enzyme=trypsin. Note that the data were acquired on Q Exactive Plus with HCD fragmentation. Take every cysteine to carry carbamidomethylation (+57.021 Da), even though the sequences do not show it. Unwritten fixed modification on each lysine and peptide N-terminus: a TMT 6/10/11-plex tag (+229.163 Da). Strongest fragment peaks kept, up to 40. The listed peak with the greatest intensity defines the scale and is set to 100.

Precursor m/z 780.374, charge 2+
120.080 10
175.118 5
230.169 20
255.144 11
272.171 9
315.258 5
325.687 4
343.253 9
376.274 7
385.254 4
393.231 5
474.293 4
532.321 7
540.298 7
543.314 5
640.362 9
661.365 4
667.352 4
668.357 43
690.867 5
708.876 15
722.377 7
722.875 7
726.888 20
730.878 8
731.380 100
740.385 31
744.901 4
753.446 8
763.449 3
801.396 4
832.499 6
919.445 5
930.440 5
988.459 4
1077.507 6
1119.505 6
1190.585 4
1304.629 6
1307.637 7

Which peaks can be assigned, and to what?
y1 +R = 175.118, y2 +P = 272.171, y3 +L = 385.254, y4 +F = 532.321, y5 +E = 661.365, y7 +EE = 919.445, b1 +L = 343.253, b2 +M = 474.293, y2-NH3 = 255.144, y9-H3PO4 = 1119.505, b3-H3PO4 = 543.314, b5-H3PO4 = 801.396, b6-H3PO4 = 930.440, b7-H3PO4 = 1077.507, b8-H3PO4 = 1190.585, a1 = 315.258, prec-H3PO4++ = 731.380, Imm-F = 120.080, cleaved tag = 230.169

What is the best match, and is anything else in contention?
LMS(+79.97)EEEFLPR
Certainty: 99%